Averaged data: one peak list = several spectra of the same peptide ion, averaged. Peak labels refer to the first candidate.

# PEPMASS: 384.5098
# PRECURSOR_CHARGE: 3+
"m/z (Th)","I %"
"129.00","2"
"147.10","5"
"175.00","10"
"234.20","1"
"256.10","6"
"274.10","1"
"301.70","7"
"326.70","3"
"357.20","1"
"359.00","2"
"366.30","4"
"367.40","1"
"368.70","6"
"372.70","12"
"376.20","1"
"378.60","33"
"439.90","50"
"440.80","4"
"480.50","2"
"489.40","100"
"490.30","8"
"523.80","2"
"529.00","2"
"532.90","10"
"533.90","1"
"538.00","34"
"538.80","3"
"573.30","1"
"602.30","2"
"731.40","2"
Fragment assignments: {"129.00": "y1-H2O", "175.00": "b2", "256.10": "b3-H2O", "301.70": "y5^2", "326.70": "y8^3", "366.30": "y6^2", "378.60": "precursor-H2O^3", "439.90": "y7^2", "489.40": "y8^2", "532.90": "y9^2", "602.30": "y5"}
Leading candidate: SSVFEAC[Carbamidomethyl]HSK
Estimated probability: 99%
Mods: carbamidomethylation on C7
Molecular formula: C48H74N14O17S
Cleavages seen: 5 of 9
Source protein: Mucin-5B (MUC5B, Q98UI9)
Location: 1060-1069
Taxon: Gallus gallus

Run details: The sample originates from Gallus gallus. Peptide fragmentation: CID. Fragment masses are of low resolution, good to about 0.5 m/z.